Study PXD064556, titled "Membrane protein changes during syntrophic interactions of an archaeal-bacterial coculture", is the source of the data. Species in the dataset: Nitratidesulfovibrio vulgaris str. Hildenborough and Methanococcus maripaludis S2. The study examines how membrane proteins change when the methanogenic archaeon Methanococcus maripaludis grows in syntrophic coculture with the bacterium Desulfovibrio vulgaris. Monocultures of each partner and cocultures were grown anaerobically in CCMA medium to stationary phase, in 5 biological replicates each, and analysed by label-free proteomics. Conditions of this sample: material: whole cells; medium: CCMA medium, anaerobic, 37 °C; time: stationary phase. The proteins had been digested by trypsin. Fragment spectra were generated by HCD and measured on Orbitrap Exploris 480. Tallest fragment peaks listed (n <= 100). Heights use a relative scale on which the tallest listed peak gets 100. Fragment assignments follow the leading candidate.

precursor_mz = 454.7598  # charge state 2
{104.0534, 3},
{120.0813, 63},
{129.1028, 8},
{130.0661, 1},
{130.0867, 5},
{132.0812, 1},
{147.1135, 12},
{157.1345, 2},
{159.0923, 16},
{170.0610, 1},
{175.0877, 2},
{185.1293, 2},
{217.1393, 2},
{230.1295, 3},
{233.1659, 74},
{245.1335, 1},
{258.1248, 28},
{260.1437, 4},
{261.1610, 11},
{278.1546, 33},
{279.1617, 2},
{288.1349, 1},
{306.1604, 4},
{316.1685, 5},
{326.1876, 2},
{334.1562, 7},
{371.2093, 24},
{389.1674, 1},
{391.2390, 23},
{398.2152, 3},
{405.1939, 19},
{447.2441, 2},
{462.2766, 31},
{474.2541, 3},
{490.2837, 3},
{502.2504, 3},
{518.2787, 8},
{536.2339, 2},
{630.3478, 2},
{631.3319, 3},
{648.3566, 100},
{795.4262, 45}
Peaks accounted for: 648.3566 -> y5, 233.1659 -> a2, 120.0813 -> immonium F, 795.4262 -> y6, 278.1546 -> y2, 462.2766 -> y4, 258.1248 -> int(WA), 371.2093 -> int(WAI), 391.2390 -> y3, 405.1939 -> int(FWA), 159.0923 -> immonium W, 147.1135 -> y1, 261.1610 -> b2, 129.1028 -> y1-H2O, 518.2787 -> b4, 334.1562 -> int(FW), 316.1685 -> y5-NH3++, 130.0867 -> y1-NH3, 306.1604 -> int(FW-CO), 260.1437 -> y2-H2O, 230.1295 -> int(WA-CO), 490.2837 -> a4, 631.3319 -> y5-NH3, 502.2504 -> int(WAIM), 104.0534 -> immonium M, 398.2152 -> y6++, 185.1293 -> int(AI), 217.1393 -> int(IM-CO), 447.2441 -> b3, 157.1345 -> int(AI-CO), 245.1335 -> int(IM)
Suggested sequence: LFWAIMK
Posterior probability: 99%
Could also be: none in contention
Modifications: none
Elemental formula: C46H69N9O8S
Calculated monoisotopic mass: 907.4990 Da
Precursor error: +6.7 ppm
Explained intensity: 97%
Bond coverage: 6 of 6
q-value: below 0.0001
From protein: Arginine decarboxylase (speA, Q72F01)
Protein positions: 450-456
Species: Nitratidesulfovibrio vulgaris